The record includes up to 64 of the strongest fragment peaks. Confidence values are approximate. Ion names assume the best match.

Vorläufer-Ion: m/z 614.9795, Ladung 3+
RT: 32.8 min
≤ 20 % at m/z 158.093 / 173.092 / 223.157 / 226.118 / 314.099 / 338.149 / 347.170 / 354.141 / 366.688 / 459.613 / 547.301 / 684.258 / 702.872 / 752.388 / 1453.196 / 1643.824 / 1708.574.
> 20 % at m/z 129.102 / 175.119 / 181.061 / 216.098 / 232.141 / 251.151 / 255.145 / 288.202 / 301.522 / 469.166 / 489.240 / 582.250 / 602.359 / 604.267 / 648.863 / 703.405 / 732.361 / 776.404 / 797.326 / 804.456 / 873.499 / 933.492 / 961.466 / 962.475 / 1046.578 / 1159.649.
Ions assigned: 158.09 = y1-NH3+, 175.12 = y1+, 216.10 = b2+, 288.20 = y2+, 314.10 = b3-NH3+, 354.14 = SEH internal, 469.17 = DSEH internal, 602.36 = y5+, 648.86 = y11++, 684.26 = b6+, 703.41 = y6+, 797.33 = b7+, 804.46 = y7+, 933.49 = y8+, 1046.58 = y9+, 1159.65 = y10+
Peptide candidates:
1) SQDSEHLLETTGKELR	99%
Molecular formula: C76H127N23O30; Calculated mass: 1841.9119 Da; Precursor error: +2.6 ppm; Explained intensity: 42%; Backbone bonds with an ion: 10 of 15; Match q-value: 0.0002; Observed mass: 1841.917 Da; Residues whose order the peaks leave open: S1-Q2, D3-E5, G12-E14

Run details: Sample organism: Streptomyces peucetius subsp. caesius. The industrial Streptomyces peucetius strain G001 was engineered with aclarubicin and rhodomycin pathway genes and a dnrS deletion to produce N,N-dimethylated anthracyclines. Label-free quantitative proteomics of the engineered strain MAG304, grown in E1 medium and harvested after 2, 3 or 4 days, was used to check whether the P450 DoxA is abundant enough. Enzyme used for proteolysis: trypsin. Acquisition: HCD on Q Exactive HF.